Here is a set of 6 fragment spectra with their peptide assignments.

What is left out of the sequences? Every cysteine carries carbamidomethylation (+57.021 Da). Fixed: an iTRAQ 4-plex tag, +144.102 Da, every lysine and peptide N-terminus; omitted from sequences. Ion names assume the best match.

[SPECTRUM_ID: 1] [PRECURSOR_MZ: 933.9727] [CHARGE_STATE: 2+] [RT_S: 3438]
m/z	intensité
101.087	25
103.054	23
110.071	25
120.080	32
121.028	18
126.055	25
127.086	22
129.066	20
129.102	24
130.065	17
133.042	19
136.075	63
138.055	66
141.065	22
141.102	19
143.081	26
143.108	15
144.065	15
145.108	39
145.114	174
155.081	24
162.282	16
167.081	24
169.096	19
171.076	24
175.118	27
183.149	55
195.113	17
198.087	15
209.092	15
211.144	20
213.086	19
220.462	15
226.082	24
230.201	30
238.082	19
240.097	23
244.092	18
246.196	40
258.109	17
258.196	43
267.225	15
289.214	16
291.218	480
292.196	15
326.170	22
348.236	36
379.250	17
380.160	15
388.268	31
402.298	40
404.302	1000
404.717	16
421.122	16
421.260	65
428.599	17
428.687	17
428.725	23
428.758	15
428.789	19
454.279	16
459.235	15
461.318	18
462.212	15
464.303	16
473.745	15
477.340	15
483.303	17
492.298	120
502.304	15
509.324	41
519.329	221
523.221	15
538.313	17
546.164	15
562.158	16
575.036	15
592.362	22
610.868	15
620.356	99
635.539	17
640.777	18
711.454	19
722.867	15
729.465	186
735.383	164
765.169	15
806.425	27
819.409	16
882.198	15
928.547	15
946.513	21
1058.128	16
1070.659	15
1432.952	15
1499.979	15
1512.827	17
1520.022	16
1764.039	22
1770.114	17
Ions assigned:
mz,ion
133.042,C(cam) immonium
136.075,Y immonium
183.149,internal-PI-CO
211.144,internal-PI
230.201,a_1
258.196,b_1
291.218,y_1
404.302,y_2
421.260,b_2
464.303,a_3
492.298,b_3
502.304,y_3-NH3
519.329,y_3
592.362,a_4
620.356,b_4
711.454,y_5-H2O
729.465,y_5
735.383,b_5
806.425,b_6
946.513,y_7
Candidate peptides:
1. LYAQDADGCPIDIK (99%)
Mods: only the fixed ones
Elemental formula: C76[13C]6H131N19[15N]2O26S

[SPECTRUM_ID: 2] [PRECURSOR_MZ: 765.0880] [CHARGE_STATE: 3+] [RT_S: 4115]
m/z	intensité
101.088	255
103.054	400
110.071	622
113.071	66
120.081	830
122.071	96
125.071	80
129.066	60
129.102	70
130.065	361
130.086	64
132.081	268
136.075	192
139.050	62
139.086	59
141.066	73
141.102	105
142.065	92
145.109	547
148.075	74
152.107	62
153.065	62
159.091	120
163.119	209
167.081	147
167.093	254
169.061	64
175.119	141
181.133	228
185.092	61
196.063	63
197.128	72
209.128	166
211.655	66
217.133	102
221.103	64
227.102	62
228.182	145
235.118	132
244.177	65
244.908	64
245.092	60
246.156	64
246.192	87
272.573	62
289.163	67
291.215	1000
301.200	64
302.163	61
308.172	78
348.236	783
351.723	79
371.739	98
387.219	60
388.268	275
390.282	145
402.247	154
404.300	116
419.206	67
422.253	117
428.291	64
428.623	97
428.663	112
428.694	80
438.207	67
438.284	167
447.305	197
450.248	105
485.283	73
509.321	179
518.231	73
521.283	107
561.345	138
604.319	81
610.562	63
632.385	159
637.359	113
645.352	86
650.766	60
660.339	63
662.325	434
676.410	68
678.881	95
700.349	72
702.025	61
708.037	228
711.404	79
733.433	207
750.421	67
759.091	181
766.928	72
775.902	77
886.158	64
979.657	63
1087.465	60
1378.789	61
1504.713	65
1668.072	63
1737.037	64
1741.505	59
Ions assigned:
mz,ion
145.109,tag ion
159.091,W immonium
244.177,b_1
291.215,y_1
348.236,y_2
402.247,b_3
447.305,y_3
561.345,y_4
632.385,y_5
637.359,b_9++
645.352,b_5
678.881,b_10-H2O++
711.404,y_10++
733.433,y_6
759.091,parent-H2O+++
Candidate peptides:
1. VTGWGNLKETWTANVGK (99%)
Mods: only the fixed ones
Elemental formula: C96[13C]9H165N26[15N]3O28

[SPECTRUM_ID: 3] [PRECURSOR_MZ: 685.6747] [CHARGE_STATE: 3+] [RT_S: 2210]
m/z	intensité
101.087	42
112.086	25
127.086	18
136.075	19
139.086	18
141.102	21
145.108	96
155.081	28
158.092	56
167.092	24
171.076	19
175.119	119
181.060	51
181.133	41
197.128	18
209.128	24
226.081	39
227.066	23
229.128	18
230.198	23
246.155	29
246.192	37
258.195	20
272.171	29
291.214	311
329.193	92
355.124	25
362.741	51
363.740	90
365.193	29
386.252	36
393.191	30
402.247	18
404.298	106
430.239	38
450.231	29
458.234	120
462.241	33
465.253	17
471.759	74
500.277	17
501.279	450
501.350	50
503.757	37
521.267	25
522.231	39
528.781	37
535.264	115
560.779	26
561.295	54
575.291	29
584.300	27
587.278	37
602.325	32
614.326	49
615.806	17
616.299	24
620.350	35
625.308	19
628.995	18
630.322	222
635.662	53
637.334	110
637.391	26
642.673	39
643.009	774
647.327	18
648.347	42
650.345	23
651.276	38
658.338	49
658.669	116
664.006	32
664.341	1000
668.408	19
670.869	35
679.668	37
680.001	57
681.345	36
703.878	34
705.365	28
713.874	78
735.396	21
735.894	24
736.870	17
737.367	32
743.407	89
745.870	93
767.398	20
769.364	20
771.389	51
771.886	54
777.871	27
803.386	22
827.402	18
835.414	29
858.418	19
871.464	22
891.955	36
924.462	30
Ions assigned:
mz,ion
112.086,R-NH3 immonium
145.108,tag ion
158.092,y_1-NH3
175.119,y_1
229.128,y_2-NH3
230.198,a_1
246.155,y_2
258.195,b_1
329.193,y_3-CH4SO
386.252,b_2
393.191,y_3
430.239,y_6-CH4SO++
458.234,y_4-CH4SO
462.241,y_6++
501.279,b_3
522.231,y_4
587.278,y_5-CH4SO
602.325,a_4
630.322,b_4
651.276,y_5
664.341,parent-CH4SO+++
679.668,parent-H2O+++
680.001,parent-NH3+++
743.407,b_5
745.870,y_11-CH4SO++
767.398,b_10++
769.364,y_11-NH3++
777.871,y_11++
871.464,b_6
Candidate peptides:
1. LQDEIQNM[Oxidation]KEEM[Oxidation]AR (99%)
Mods: oxidation on M8 and oxidation on M12
Elemental formula: C78[13C]6H143N23[15N]2O30S2

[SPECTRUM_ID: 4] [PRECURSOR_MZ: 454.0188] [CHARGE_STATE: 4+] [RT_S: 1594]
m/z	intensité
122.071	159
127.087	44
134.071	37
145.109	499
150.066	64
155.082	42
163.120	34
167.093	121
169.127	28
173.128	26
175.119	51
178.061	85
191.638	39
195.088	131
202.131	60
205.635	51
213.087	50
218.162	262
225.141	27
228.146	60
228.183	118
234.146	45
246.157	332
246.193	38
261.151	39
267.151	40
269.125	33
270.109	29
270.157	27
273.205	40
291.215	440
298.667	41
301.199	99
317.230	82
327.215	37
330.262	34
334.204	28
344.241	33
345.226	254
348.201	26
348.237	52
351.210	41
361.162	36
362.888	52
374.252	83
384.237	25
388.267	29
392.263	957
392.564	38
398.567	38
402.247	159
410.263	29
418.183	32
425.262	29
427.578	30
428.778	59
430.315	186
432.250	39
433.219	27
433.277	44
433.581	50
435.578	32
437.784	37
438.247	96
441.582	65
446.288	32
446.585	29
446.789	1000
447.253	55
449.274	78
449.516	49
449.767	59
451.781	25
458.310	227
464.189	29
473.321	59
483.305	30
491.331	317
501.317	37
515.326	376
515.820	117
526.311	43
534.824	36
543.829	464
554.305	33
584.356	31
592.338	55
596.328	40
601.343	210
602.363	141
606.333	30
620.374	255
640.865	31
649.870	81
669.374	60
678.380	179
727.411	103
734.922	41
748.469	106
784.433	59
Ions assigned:
mz,ion
127.087,internal-GP-CO
145.109,tag ion
155.082,internal-GP
167.093,internal-GH-CO
195.088,internal-GH
213.087,internal-PD
218.162,a_1
246.157,b_1
270.109,internal-GPD
273.205,y_1-H2O
291.215,y_1
317.230,a_2
327.215,b_2-H2O
345.226,b_2
362.888,y_7+++
374.252,y_2-H2O
384.237,internal-KE-H2O
392.263,y_2
398.567,b_9+++
402.247,internal-KE
410.263,internal-HK
430.315,a_3
433.581,y_9+++
437.784,y_5-H2O++
441.582,b_10+++
446.789,y_5++
449.516,parent-H2O++++
449.767,parent-NH3++++
458.310,b_3
473.321,y_3-H2O
483.305,internal-KEV-H2O
491.331,y_3
501.317,internal-KEV
515.326,b_4
534.824,y_7-H2O++
543.829,y_7++
592.338,y_8-H2O++
596.328,internal-GHKE
601.343,y_8++
602.363,y_4-H2O
620.374,y_4
640.865,y_9-H2O++
649.870,y_9++
669.374,y_10-H2O++
678.380,y_10++
727.411,b_6
734.922,y_11++
784.433,b_7
Candidate peptides:
1. TVIGPDGHKEVTK (99%)
Mods: only the fixed ones
Elemental formula: C72[13C]9H137N20[15N]3O23

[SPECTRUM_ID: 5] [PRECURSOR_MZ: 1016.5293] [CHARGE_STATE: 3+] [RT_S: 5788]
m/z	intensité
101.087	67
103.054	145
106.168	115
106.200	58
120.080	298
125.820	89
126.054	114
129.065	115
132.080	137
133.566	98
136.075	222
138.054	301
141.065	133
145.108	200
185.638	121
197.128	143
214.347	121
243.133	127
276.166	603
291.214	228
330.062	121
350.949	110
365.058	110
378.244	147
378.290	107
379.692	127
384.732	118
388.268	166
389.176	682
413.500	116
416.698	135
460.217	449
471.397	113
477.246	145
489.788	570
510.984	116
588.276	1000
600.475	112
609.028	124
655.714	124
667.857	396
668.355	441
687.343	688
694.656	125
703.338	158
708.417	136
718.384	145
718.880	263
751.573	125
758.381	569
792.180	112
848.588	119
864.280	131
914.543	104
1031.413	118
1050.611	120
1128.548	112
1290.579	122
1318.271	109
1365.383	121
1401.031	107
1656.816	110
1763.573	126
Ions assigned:
mz,ion
145.108,tag ion
243.133,internal-EI
276.166,y_2
389.176,b_2
460.217,b_3
489.788,y_7++
588.276,b_4
667.857,y_11++
668.355,y_11++ iso1
687.343,b_5
718.384,y_12++
758.381,b_6
Candidate peptides:
1. EDAQVAAEILEIADTPSGDKTSLETR (90%)
Mods: only the fixed ones
Elemental formula: C123[13C]6H215N33[15N]2O49

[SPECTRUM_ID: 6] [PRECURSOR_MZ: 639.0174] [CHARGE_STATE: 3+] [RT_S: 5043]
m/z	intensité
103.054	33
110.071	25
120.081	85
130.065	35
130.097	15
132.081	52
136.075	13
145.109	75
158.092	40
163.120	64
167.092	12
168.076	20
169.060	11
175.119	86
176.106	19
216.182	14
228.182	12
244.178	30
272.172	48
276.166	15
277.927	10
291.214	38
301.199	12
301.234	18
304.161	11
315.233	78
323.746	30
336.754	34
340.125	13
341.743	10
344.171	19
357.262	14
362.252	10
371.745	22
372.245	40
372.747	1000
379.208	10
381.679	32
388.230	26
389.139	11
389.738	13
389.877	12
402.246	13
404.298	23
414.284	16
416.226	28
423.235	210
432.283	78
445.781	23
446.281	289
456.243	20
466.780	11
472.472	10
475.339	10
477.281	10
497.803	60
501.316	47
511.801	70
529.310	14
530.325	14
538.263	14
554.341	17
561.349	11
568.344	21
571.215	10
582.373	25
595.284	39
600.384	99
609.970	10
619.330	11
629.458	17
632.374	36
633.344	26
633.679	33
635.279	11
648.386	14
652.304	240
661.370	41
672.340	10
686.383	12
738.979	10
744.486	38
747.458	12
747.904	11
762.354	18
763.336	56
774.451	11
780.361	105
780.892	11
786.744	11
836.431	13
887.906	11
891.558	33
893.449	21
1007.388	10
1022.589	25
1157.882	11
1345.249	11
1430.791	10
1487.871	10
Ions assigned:
mz,ion
120.081,F immonium
145.109,tag ion
158.092,y_1-NH3
175.119,y_1
216.182,a_1
244.178,b_1
276.166,y_2
315.233,b_3++
357.262,b_2
372.747,b_4++
381.679,y_7-H2O++
388.230,internal-KD
423.235,y_3
446.281,b_5++
501.316,internal-IKD
511.801,b_6++
538.263,y_4
568.344,b_7++
595.284,y_5
629.458,b_3
632.374,b_8++
633.344,parent-NH3+++
633.679,parent-NH3+++ iso1
635.279,y_6-NH3
648.386,internal-IKDF
652.304,y_6
744.486,b_4
762.354,y_7-H2O
763.336,y_7-NH3
780.361,y_7
836.431,y_13++
891.558,b_5
893.449,y_8
1022.589,b_6
Candidate peptides:
1. VIKDFMIQGGDFTR (99%)
Mods: only the fixed ones
Elemental formula: C81[13C]6H139N21[15N]2O23S

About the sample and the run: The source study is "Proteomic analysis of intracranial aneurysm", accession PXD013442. This sample is of Homo sapiens origin. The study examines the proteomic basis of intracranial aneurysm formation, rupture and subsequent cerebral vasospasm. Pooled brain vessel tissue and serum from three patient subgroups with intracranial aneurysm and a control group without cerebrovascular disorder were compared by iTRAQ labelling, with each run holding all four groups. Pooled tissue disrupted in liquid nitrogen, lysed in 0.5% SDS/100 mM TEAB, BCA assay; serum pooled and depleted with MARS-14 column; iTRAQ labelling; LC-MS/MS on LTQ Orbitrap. Sample conditions: material: brain vessel tissue; groups in itraq mix: control and three intracranial aneurysm subgroups (pooled). Proteins were digested with trypsin. Note that the data were acquired on LTQ Orbitrap with HCD fragmentation.